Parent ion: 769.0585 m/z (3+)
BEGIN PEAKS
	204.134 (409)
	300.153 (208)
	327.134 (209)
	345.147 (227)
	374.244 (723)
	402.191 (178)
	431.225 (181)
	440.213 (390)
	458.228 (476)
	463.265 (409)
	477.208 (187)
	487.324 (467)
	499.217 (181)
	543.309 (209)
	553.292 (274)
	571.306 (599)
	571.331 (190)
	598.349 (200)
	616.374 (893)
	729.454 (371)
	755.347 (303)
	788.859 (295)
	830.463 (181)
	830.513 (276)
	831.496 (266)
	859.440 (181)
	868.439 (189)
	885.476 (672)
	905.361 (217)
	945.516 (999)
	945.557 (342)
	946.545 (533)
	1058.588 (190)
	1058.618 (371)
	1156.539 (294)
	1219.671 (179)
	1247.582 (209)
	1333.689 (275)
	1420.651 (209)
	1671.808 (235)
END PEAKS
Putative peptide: SAGELISNLSDC[+57.0215]IDTIELGIGK (near certain, 99%)
Modifications: carbamidomethylation on C12
Chemical formula: C97H165N25O37S
Calculated monoisotopic mass: 2304.1519 Da
Precursor mass error: +0.8 ppm
Species: Fasciola hepatica
Residues whose order the peaks leave open: S1-E4, S7-L9, D11-C12, G19-I20, G21-K22
Fragment ions: [(204.13, "y2"), (327.13, "b4-H2O"), (345.15, "b4"), (374.24, "y4"), (440.21, "b5-H2O"), (458.23, "b5"), (487.32, "y5"), (553.29, "b6-H2O"), (571.31, "b6"), (598.35, "y6-H2O"), (616.37, "y6"), (729.45, "y7"), (755.35, "b8-NH3"), (830.51, "y8"), (859.44, "y16-NH3++"), (868.44, "b9-NH3"), (885.48, "b9"), (945.52, "y9"), (1058.62, "y10"), (1247.58, "b12"), (1333.69, "y12"), (1671.81, "b16-H2O")]

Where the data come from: Biological source: Fasciola hepatica. Sample conditions: material: extracellular vesicles from excretory-secretory products; time: adult stage, 5 h culture; extract: gravity flow dialysis isolation. Proteins were digested with trypsin.